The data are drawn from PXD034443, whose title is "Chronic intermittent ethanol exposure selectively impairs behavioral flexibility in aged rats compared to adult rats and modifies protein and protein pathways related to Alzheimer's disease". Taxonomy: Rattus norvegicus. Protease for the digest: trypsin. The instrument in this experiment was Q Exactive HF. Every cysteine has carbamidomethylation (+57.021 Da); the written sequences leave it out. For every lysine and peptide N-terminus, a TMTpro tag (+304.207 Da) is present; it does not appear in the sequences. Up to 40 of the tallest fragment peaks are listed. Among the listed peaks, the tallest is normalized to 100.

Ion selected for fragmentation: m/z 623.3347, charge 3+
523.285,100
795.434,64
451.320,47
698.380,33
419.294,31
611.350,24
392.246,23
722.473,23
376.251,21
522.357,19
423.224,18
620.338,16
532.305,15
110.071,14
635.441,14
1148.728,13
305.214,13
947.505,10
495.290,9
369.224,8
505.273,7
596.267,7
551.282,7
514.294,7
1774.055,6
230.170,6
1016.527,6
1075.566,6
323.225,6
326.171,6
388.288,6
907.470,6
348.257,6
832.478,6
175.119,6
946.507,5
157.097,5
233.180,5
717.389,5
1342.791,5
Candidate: SMPPLDQPSCK [very high, 99%]
Mods: only the fixed ones | Elemental formula: C68[13C]14H136N16[15N]4O24S2 | Monoisotopic mass: 1866.9829 Da | Matched intensity: 59% | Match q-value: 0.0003 | Species: Rattus norvegicus | Observed mass: 1866.982 Da
Annotated peaks:
523.285,100 "b2"
795.434,64 "y4"
451.320,47 "y1"
698.380,33 "y3"
419.294,31 "?"
611.350,24 "y2"
392.246,23 "b1"
722.473,23 "?"
376.251,21 "?"
522.357,19 "?"
423.224,18 "internal-PPLD"
620.338,16 "b3"
532.305,15 "?"
110.071,14 "?"
635.441,14 "?"
1148.728,13 "?"
305.214,13 "intact tag"
947.505,10 "?"
495.290,9 "a2"
369.224,8 "?"
505.273,7 "b2-H2O"
596.267,7 "?"
551.282,7 "internal-PPLDQ"
514.294,7 "?"
1774.055,6 "?"
230.170,6 "?"
1016.527,6 "?"
1075.566,6 "?"
323.225,6 "?"
326.171,6 "internal-PLD"
388.288,6 "?"
907.470,6 "?"
348.257,6 "?"
832.478,6 "?"
175.119,6 "?"
946.507,5 "?"
157.097,5 "?"
233.180,5 "?"
717.389,5 "b4"
1342.791,5 "?"